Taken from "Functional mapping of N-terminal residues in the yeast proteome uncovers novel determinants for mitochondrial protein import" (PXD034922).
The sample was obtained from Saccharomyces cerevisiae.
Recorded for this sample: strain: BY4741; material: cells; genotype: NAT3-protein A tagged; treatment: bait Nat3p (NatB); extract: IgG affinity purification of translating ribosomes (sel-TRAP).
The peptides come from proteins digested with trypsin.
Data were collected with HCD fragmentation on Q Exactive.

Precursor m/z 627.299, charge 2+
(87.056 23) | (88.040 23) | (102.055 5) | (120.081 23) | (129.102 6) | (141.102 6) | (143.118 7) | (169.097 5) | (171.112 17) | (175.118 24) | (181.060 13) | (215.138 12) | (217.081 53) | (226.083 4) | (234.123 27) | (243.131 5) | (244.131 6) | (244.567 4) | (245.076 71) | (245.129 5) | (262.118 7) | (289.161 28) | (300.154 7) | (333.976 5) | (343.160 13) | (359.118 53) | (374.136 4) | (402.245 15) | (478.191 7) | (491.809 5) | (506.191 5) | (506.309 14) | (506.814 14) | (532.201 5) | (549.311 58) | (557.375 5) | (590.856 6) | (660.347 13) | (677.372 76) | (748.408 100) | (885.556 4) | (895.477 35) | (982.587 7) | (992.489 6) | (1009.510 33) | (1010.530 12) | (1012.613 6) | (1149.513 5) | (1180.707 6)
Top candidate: DENFAQFLNR (secure, 99%)
Modifications: none | Molecular formula: C55H80N16O18 | Monoisotopic mass: 1252.5836 Da | Matched intensity: 77% | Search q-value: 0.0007 | Source protein: N-terminal acetyltransferase B complex subunit MDM20 (MDM20, Q12387) | Species: Saccharomyces cerevisiae | Measured neutral mass: 1252.583 Da | Specificity: one end was not made by the enzyme | Order not shown by the fragments: D1-E2
Fragment annotation: 175.118 y1; 289.161 y2; 402.245 y3; 549.311 y4; 677.372 y5; 748.408 y6; 895.477 y7; 1009.510 y8; 245.076 b2; 359.118 b3; 506.191 b4; 660.347 y5-NH3; 992.489 y8-NH3; 88.040 a1; 217.081 a2; 478.191 a4; 234.123 NF-CO internal; 262.118 NF internal; 87.056 Imm-N; 102.055 Imm-E; 120.081 Imm-F